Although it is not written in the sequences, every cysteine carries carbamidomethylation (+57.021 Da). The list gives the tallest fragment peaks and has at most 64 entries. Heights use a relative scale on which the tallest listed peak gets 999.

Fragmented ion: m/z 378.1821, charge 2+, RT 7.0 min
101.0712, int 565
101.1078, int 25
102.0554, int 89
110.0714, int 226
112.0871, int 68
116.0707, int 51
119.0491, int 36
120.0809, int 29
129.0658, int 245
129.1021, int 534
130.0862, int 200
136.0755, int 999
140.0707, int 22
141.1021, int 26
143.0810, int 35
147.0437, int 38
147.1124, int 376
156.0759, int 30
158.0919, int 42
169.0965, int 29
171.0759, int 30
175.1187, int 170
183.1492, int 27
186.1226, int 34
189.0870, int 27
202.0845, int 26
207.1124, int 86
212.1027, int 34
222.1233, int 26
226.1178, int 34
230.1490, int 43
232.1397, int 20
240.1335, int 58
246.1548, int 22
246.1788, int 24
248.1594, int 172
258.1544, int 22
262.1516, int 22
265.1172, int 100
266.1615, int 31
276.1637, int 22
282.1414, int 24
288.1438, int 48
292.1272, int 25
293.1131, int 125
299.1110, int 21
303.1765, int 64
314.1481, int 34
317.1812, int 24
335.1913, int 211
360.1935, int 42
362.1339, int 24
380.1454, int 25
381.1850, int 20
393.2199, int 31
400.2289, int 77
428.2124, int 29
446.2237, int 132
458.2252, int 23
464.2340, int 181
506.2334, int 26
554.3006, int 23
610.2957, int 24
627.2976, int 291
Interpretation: GAYESTK
Confidence: secure
PTMs: none
Molecular formula: C32H50N8O13
Monoisotopic mass: 754.3497 Da
Mass error: -0.1 ppm
Intensity explained: 72%
Backbone bonds with an ion: 5 of 6
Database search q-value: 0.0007
Protein's organism: Homo sapiens
Measured neutral mass: 754.350 Da
Order not fixed by the main ion series: G1-A2
Identified fragments: 101.0712 is a2, 101.1078 is imm K, 102.0554 is imm E, 129.0658 is b2, 129.1021 is y1-H2O, 130.0862 is y1-NH3, 136.0755 is imm Y, 147.1124 is y1, 171.0759 is internal ST-H2O, 189.0870 is internal ST, 230.1490 is y2-H2O, 248.1594 is y2, 265.1172 is internal YE-CO, 292.1272 is b3, 293.1131 is internal YE, 314.1481 is y5++, 317.1812 is y3-H2O, 335.1913 is y3, 362.1339 is internal YES-H2O, 380.1454 is internal YES, 446.2237 is y4-H2O, 464.2340 is y4, 627.2976 is y5

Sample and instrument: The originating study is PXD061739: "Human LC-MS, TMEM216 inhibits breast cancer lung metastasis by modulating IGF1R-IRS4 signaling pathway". The origin of the sample is Homo sapiens. Sample details: strain: 293FT; material: cells; genotype: Flag-TMEM216 expression; treatment: Flag pull-down, bait TMEM216; extract: anti-Flag affinity eluate, SDS-PAGE gel band. Digestion protease: trypsin. Fragmentation by HCD; spectra measured on Q Exactive.